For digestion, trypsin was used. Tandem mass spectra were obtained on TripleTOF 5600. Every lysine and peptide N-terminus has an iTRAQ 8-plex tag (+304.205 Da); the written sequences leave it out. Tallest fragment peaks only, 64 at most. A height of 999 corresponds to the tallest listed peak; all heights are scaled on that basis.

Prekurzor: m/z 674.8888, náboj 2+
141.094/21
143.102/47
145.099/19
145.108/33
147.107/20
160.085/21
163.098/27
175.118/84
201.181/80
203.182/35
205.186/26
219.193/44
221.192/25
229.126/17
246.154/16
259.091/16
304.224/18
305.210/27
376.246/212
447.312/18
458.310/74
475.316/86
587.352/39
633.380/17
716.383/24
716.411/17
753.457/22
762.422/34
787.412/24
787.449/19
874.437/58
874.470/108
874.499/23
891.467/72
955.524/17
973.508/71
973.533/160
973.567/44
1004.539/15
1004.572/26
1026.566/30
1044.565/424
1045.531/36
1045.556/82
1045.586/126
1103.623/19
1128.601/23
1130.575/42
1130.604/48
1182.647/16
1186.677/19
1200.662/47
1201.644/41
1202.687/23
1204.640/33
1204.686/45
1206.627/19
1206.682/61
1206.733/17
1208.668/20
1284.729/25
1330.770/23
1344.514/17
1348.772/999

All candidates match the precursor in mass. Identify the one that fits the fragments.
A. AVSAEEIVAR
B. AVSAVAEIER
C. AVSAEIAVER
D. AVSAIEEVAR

Answer: A
Count of matched b and y ions: 14 for A, 7 for B, 9 for C and 10 for D.

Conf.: 99%
Matched peaks: {"175.12": "y1", "229.13": "y2-NH3", "246.15": "y2", "305.21": "cleaved tag", "376.25": "b1", "447.31": "a2", "458.31": "y4", "475.32": "b2", "587.35": "y5", "633.38": "b4", "716.38": "y6", "762.42": "b5", "787.41": "y7", "874.47": "y8", "891.47": "b6", "955.52": "y9-H2O", "973.53": "y9", "1004.57": "b7", "1103.62": "b8", "1348.77": "precursor"}